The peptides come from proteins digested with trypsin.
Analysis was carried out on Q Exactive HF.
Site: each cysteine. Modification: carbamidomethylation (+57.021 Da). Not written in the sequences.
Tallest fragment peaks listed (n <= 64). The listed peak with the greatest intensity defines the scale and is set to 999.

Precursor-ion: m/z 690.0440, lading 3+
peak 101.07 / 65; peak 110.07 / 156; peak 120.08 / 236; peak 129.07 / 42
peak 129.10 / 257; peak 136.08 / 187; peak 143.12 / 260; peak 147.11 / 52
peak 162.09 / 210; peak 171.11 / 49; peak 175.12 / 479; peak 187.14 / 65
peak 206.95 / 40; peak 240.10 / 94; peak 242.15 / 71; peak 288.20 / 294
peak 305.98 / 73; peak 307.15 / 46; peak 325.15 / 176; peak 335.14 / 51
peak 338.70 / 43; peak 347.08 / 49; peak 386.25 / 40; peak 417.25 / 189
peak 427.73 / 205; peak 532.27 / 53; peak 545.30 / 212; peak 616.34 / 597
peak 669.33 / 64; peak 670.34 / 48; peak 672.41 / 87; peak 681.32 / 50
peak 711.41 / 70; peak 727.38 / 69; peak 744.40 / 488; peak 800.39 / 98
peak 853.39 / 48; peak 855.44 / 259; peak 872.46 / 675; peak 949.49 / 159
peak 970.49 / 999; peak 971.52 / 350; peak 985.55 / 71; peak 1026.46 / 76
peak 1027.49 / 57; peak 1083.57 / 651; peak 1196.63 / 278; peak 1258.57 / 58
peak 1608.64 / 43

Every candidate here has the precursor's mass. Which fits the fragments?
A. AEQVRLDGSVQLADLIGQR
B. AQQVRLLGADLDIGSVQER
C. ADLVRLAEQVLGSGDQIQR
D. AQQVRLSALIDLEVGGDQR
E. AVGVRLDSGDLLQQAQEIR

The answer is E, AVGVRLDSGDLLQQAQEIR.

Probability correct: 99%
Assignments:
ion	m/z
y1	175.12
y2	288.20
y3	417.25
y4	545.30
y5	616.34
y6	744.40
y7	872.46
y8	985.55
b2	171.11
b7	711.41
b10	970.49
b11	1083.57
y6-17	727.38
y7-17	855.44
y7-18^2	427.73
y10-17	1196.63
y12-18^2	670.34
a2	143.12
internal LQ	242.15
immonium Q	101.07